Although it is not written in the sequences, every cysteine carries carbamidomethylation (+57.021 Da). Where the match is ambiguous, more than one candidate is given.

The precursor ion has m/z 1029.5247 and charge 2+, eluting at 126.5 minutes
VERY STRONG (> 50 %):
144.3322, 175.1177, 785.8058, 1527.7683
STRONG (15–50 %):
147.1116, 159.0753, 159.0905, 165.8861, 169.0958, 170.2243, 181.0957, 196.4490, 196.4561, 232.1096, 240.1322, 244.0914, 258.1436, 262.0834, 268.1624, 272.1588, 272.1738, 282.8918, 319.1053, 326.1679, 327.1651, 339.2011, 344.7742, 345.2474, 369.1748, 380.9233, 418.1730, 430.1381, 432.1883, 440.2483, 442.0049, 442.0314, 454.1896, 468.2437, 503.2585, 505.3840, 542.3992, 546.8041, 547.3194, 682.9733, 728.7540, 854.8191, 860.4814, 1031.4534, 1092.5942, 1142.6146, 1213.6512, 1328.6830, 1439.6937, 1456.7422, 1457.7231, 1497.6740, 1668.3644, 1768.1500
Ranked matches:
1. LGTCVAQDANPAAEITWLK - 0.99
Matched intensity: 30%
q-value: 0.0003
Protein match: Activated leukocyte cell adhesion molecule b (LOC115571409, A0A671Y5H5)
Position in protein: 146-164
Protein's organism: Sparus aurata
Observed mass: 2057.035 Da
Ion assignments:
mz,ion
147.1116,y1+ +K
547.3194,y4+ +TWL
860.4814,y7+ +AEI
1142.6146,y10+ +NPA
1213.6512,y11+ +A
1328.6830,y12+ +D
1456.7422,y13+ +Q
1527.7683,y14+ +A
272.1588,b3+ +LGT
432.1883,b4+ +C
240.1322,int(PAA)
319.1053,int(GTC)
369.1748,int(PAAE)
418.1730,int(GTCV)
159.0905,Imm-W

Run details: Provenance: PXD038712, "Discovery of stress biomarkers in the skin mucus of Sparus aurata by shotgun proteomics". The sample originates from Sparus aurata. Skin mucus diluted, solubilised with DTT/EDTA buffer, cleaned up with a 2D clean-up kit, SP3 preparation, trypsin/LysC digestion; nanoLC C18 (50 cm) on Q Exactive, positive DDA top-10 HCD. Recorded for this sample: material: skin mucus; treatment: repeated net-handling. The proteins underwent trypsin digestion. Instrument: Q Exactive.